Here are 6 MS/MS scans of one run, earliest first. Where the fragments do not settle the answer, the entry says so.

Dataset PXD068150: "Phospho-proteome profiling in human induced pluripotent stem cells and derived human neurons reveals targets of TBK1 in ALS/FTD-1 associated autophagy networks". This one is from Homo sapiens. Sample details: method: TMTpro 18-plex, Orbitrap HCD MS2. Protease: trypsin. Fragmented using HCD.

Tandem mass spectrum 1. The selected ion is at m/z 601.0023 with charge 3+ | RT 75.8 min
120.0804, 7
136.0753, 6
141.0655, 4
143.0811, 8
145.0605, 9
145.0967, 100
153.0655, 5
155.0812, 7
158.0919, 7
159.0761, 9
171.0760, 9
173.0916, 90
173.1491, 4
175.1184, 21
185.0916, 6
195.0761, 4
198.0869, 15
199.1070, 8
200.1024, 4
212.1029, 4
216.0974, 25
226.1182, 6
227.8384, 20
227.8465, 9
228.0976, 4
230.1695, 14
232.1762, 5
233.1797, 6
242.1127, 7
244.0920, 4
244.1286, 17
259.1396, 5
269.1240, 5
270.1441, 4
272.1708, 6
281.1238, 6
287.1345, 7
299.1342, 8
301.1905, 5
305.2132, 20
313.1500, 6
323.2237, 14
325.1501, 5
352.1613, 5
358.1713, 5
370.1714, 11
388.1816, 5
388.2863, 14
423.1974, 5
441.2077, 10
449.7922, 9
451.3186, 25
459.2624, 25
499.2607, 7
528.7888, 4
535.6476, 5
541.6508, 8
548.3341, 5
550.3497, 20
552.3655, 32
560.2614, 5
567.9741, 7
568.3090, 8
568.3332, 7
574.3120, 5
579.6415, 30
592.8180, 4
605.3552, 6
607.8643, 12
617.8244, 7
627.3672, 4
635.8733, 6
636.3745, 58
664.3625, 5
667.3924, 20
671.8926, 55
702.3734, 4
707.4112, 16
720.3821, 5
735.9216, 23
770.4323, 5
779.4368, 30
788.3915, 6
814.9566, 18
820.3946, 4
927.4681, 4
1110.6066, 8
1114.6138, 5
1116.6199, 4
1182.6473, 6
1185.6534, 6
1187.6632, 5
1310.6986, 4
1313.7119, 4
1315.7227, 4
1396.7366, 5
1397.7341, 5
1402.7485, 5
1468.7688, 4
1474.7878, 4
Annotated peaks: 451.32 = y1; 552.37 = y2; 667.39 = y3; 550.35 = y4(2+); 607.86 = y5(2+); 636.37 = y6(2+); 671.89 = y7(2+); 707.41 = y8(2+); 735.92 = y9(2+); 779.44 = y10(2+); 814.96 = y11(2+); 173.09 = b2; 244.13 = b3; 388.18 = b5; 627.37 = y6-18(2+); 770.43 = y10-18(2+); 155.08 = b2-18; 226.12 = b3-18; 313.15 = b4-18; 370.17 = b5-18; 441.21 = b6-18; 145.10 = a2; 141.07 = internal AS-18; 143.08 = internal AA; 145.06 = internal SG; 159.08 = internal AS; 198.09 = internal ASG-18; 200.10 = internal GAA; 216.10 = internal ASG; 244.09 = internal AGD; 287.13 = internal AASG; 548.33 = internal DK(tmtpro); 605.36 = internal GDK(tmtpro); 720.38 = internal GDK(tmtpro)D; 305.21 = tag ion
Candidate: TAASGAAGDK(tmtpro)DTK(tmtpro) (near certain, 99%)
Mods: a TMTpro tag on K10 and a TMTpro tag on K13 | Chemical formula: C63[13C]14H131N17[15N]4O27 | Mass error: -1.3 ppm | Species: Homo sapiens | Stretches of unproven order: T1-A2

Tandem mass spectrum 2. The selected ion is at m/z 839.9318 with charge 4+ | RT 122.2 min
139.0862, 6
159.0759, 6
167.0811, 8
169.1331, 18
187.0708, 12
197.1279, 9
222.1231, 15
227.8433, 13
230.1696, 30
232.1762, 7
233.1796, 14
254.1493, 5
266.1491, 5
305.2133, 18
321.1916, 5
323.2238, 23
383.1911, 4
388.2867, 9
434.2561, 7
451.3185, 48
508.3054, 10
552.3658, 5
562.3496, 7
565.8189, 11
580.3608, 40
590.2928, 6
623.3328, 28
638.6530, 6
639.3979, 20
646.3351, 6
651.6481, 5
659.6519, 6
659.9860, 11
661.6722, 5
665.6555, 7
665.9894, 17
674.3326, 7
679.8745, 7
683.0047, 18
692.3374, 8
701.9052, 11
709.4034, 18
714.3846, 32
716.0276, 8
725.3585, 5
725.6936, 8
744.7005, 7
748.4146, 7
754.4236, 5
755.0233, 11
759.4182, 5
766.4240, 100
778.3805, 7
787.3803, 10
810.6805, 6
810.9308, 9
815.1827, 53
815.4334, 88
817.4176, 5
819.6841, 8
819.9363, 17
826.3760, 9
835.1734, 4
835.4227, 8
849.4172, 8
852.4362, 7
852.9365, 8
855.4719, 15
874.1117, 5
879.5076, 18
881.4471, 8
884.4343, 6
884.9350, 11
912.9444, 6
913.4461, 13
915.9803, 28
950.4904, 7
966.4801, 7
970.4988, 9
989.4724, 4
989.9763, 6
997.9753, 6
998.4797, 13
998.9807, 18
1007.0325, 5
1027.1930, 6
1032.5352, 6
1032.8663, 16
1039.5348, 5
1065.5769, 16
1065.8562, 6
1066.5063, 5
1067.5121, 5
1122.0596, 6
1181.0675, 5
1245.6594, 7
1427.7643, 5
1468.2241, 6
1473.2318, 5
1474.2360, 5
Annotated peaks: 451.32 = y1; 552.37 = y2; 639.40 = y3; 754.42 = y4; 855.47 = y5; 970.50 = y6; 701.91 = y7(2+); 759.42 = y8(2+); 915.98 = y11(2+); 508.31 = b3(2+); 565.82 = b4(2+); 1245.66 = b5; 623.33 = b5(2+); 679.87 = b6(2+); 950.49 = y12-98(2+); 1007.03 = y13-98(2+); 1122.06 = y15-98(2+); 1427.76 = b7-98; 714.38 = b7-98(2+); 815.18 = parent-98(4+); 835.17 = parent-18(4+); 835.42 = parent-17(4+); 305.21 = tag ion; 815.43 = parent-98(4+) 13C
Candidate: (tmtpro)-K(tmtpro)YDDDIS(ph)PSEDK(tmtpro)DTDSTK(tmtpro) picked at isotope +1 (near certain, 99%)
Mods: a TMTpro tag on the N-terminus, a TMTpro tag on K1, phosphorylation on S7, a TMTpro tag on K12 and a TMTpro tag on K18 | Chemical formula: C116[13C]28H232N25[15N]8O54P | Species: Homo sapiens | Stretches of unproven order: K1-D3, P8-E10

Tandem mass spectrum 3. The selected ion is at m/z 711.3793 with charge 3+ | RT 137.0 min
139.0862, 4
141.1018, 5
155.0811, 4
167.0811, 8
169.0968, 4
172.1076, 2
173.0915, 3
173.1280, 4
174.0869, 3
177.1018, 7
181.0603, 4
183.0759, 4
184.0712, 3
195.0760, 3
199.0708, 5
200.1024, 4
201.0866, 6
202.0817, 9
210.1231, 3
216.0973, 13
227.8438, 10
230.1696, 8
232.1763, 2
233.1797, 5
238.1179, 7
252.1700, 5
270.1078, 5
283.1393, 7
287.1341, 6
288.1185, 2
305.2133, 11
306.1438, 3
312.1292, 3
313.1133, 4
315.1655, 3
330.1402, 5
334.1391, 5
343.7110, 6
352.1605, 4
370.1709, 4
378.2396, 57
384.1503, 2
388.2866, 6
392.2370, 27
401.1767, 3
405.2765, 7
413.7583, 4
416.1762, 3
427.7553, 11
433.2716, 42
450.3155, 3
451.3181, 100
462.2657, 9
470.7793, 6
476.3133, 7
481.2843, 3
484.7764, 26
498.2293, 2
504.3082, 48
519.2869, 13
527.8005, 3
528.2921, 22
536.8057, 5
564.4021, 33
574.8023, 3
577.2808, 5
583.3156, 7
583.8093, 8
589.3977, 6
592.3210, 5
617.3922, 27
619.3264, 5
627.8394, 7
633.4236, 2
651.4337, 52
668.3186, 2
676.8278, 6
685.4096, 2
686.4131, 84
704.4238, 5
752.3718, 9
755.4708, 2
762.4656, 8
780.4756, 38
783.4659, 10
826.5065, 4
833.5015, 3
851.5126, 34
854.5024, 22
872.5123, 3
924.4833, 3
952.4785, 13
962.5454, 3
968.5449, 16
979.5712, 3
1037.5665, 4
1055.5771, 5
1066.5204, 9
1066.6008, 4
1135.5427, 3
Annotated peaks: 451.32 = y1; 564.40 = y2; 651.43 = y3; 780.48 = y4; 851.51 = y5; 979.57 = y6; 1066.60 = y7; 433.27 = b1; 504.31 = b2; 617.39 = b3; 952.48 = b6; 1066.52 = b7; 633.42 = y3-18; 762.47 = y4-18; 833.50 = y5-18; 962.55 = y6-17; 481.28 = y6-18(2+); 686.41 = b4-98; 783.47 = b5-98; 854.50 = b6-98; 968.54 = b7-98; 1055.58 = b8-98; 1135.54 = b8-18; 405.28 = a1; 476.31 = a2; 589.40 = a3; 924.48 = a6; 141.10 = internal PA-28; 169.10 = internal PA; 172.11 = internal QA-28; 173.09 = internal AE-28; 174.09 = internal NS-28; 183.08 = internal AE-18; 184.07 = internal NS-18; 200.10 = internal QA; 201.09 = internal AE; 202.08 = internal NS; 216.10 = internal SQ; 270.11 = internal AES-18; 283.14 = internal PAN; 287.13 = internal SQA; 288.12 = internal AES; 312.13 = internal NSQ-18; 330.14 = internal NSQ; 370.17 = internal PANS; 401.18 = internal ANSQ; 416.18 = internal SQAE; 498.23 = internal PANSQ; 305.21 = tag ion
Candidate: (tmtpro)-QALS(ph)PANSQAESIK(tmtpro) (near certain, 99%)
Mods: a TMTpro tag on the N-terminus, phosphorylation on S4 and a TMTpro tag on K14 | Chemical formula: C76[13C]14H153N20[15N]4O32P | Mass error: -0.5 ppm | Species: Homo sapiens | Termini: one end was not made by the enzyme | Stretches of unproven order: S4-A6

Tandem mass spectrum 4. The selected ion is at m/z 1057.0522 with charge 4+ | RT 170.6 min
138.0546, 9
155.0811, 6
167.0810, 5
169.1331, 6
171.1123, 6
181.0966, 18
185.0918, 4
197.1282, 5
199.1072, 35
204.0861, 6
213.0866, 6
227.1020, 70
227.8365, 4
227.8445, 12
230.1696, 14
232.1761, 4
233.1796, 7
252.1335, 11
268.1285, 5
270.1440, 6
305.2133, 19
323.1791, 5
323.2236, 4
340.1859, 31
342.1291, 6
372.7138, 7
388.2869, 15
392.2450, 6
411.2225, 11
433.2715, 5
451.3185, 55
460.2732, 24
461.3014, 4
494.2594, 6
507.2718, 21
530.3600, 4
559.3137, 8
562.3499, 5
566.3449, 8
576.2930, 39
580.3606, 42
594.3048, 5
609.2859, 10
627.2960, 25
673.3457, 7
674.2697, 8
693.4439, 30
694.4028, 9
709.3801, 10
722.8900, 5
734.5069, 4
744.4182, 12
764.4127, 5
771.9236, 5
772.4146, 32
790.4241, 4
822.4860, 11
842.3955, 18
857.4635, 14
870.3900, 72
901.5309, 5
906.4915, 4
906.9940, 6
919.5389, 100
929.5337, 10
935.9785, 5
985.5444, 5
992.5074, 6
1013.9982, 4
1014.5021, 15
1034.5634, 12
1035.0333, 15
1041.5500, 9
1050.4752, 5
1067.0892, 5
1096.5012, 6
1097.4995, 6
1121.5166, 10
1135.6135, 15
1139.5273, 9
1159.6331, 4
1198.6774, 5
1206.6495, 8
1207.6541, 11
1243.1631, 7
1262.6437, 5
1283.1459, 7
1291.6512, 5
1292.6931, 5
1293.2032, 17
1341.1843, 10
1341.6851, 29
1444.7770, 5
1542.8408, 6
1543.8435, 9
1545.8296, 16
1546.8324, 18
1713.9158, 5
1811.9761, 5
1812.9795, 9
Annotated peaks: 451.32 = y1; 580.36 = y2; 929.53 = y5; 935.98 = y13(2+); 1014.00 = y15(2+); 461.30 = b2; 594.30 = b13(3+); 562.35 = y2-18; 305.21 = tag ion
Candidate: (tmtpro)-VGAISC(cam)LAFHPHWPHLAVGSNDYYISVYSVEK(tmtpro) (long shot, 15%); or (tmtpro)-IHPTATHHITNEGVAASLPC(cam)VASGVPAPTITWT(ph)K(tmtpro) picked at isotope +2 (long shot, 10%); or (tmtpro)-IHPTATHHITNEGVAASLPC(cam)VASGVPAPT(ph)ITWTK(tmtpro) picked at isotope +2 (long shot, 5%); or (tmtpro)-IHPTATHHITNEGVAASLPC(cam)VASGVPAPTIT(ph)WTK(tmtpro) picked at isotope +2 (long shot, 5%)

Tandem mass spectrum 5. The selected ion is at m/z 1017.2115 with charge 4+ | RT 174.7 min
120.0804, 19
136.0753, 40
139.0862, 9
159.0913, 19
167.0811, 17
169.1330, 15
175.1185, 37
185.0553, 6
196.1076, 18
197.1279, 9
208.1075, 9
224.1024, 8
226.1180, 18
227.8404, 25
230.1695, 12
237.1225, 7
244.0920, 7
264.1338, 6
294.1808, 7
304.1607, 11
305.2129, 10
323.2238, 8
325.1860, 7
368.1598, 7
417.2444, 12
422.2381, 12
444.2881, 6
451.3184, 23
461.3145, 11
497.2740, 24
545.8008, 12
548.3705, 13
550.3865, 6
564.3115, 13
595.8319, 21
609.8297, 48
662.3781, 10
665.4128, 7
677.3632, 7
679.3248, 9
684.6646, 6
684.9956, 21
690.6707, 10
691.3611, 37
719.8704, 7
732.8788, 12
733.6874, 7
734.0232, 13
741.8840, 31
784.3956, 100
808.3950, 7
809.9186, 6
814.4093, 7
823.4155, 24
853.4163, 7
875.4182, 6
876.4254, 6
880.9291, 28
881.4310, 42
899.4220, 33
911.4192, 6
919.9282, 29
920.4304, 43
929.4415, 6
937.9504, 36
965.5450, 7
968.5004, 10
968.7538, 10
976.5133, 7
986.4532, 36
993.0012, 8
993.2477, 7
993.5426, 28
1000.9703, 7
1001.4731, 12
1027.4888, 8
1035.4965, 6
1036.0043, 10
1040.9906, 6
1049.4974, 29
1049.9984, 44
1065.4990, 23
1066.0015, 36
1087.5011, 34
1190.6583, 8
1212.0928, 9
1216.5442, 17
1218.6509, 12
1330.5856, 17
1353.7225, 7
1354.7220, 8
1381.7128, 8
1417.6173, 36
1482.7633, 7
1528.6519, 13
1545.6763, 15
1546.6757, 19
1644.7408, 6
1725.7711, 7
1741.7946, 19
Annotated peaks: 175.12 = y1; 304.16 = y2; 417.24 = y3; 564.31 = y4; 784.40 = y6; 899.42 = y7; 986.45 = y8; 1087.50 = y9; 1216.54 = y10; 1330.59 = y11; 1417.62 = y12; 1545.68 = y13; 1644.74 = y14; 1741.79 = y15; 919.93 = y16(2+); 461.31 = b1; 993.54 = b6; 497.27 = b6(2+); 545.80 = b7(2+); 1218.65 = b8; 609.83 = b8(2+); 1381.71 = b9; 691.36 = b9(2+); 1482.76 = b10; 741.88 = b10(2+); 1528.65 = y13-17; 976.51 = b6-17; 732.88 = b10-18(2+); 911.42 = b12-18(2+); 965.55 = a6; 1190.66 = a8; 1353.72 = a9; 169.13 = internal PV-28; 197.13 = internal PV; 226.12 = internal PQ; 244.09 = internal NE; 294.18 = internal PPV; 325.19 = internal PVQ; 368.16 = internal GYF; 422.24 = internal PPVQ; 120.08 = imm. F; 136.08 = imm. Y; 159.09 = imm. W; 305.21 = tag ion; 920.43 = y16(2+) 13C; 1354.72 = a9 13C; 1546.68 = y13 13C
Candidate: (tmtpro)-RPYTGNPQYTY(ph)NNWSPPVQSNETSN(deam)GYFLER picked at isotope +1 (very likely, 90%)
Mods: a TMTpro tag on the N-terminus, phosphorylation on Y11 and deamidation on N25 | Chemical formula: C172[13C]7H256N45[15N]2O60P | Species: Homo sapiens | Stretches of unproven order: P2-N6, Y11-S15, G26-Y27

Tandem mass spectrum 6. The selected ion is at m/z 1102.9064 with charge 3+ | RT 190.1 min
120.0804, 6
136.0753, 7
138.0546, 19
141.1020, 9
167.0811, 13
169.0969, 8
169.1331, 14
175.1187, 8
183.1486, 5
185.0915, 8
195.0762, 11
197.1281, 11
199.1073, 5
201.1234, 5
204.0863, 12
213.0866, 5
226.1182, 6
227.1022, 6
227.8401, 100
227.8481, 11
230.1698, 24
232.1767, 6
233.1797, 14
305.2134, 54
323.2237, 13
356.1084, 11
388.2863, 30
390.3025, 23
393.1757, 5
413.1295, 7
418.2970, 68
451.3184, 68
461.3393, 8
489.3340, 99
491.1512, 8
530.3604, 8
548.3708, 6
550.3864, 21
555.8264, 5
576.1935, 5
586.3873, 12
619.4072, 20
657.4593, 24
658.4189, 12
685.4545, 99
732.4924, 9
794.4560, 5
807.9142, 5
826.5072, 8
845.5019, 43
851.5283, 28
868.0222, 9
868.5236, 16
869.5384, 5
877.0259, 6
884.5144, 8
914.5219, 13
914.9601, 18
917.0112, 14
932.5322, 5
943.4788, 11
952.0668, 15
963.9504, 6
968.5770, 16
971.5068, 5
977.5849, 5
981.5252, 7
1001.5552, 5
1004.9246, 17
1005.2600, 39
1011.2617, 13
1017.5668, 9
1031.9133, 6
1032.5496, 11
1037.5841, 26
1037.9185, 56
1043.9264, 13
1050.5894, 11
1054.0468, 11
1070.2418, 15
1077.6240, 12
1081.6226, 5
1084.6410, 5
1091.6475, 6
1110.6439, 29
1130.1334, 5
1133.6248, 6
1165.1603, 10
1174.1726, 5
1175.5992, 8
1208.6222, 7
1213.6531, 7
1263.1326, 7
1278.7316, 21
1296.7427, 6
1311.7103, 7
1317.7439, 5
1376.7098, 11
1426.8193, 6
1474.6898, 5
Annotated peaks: 451.32 = y1; 550.39 = y2; 943.48 = y5; 1474.69 = y10; 418.30 = b1; 489.33 = b2; 586.39 = b3; 685.45 = b4; 1175.60 = b8; 917.01 = b11(2+); 619.41 = y3-98; 845.50 = y5-98; 1208.62 = y8-98; 1376.71 = y10-98; 1017.57 = y13-98(2+); 851.53 = b6-98; 1077.62 = b8-98; 868.02 = b11-98(2+); 952.07 = b13-98(2+); 1133.62 = b16-98(2+); 390.30 = a1; 461.34 = a2; 657.46 = a4; 1070.24 = parent-98(3+); 491.15 = internal PS(ph)PE; 658.42 = internal PQK(tmtpro); 826.51 = internal PQK(tmtpro)PA; 884.51 = internal PEPQK(tmtpro); 305.21 = tag ion; 868.52 = b11-98(2+) 13C
Candidate: (tmtpro)-LAPVPS(ph)PEPQK(tmtpro)PAPVS(ph)PES(ph)VK(tmtpro) (likely, 80%)